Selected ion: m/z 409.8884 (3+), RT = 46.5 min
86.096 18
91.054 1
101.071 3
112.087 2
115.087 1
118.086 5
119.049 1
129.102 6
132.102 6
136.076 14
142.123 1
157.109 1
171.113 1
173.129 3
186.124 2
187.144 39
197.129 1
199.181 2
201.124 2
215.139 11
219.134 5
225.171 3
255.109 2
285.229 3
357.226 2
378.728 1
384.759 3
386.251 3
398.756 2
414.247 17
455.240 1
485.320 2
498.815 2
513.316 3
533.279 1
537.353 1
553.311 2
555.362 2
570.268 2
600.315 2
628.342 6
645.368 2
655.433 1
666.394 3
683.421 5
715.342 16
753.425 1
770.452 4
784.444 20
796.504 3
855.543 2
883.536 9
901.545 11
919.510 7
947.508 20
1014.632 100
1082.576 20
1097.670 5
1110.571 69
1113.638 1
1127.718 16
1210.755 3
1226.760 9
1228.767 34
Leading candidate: RISGVDRYYV
Match confidence: very strong
Other contenders: none close
Precursor mass error: +2.1 ppm
Share of listed intensity explained: 41%
Backbone bonds with an ion: 7 of 9
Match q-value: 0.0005
Source protein: NADH dehydrogenase [ubiquinone] 1 alpha subcomplex subunit 1 (NDUFA1, O15239)
Protein's organism: Homo sapiens
Residues whose order the peaks leave open: R1-S3
Annotation:
* 118.086 = y1
* 600.315 = y4
* 715.342 = y5
* 357.226 = b3
* 414.247 = b4
* 513.316 = b5
* 628.342 = b6
* 784.444 = b7
* 947.508 = b8
* 1110.571 = b9
* 386.251 = a4
* 485.320 = a5
* 919.510 = a8
* 1082.576 = a9
* 86.096 = imm(L/I)
* 112.087 = imm(R-NH3)
* 136.076 = imm(Y)

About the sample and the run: The sample derives from Homo sapiens. The sample: run type: fraction series; strain: SK-N-MC expressing HLA-A*02:01; material: cells; health: Ewing sarcoma; treatment: untreated; extract: HLA class I peptides (bb7.2 immunoprecipitation); fraction: 9. No digest: the peptides were measured without adding a protease. Spectra from Orbitrap Fusion.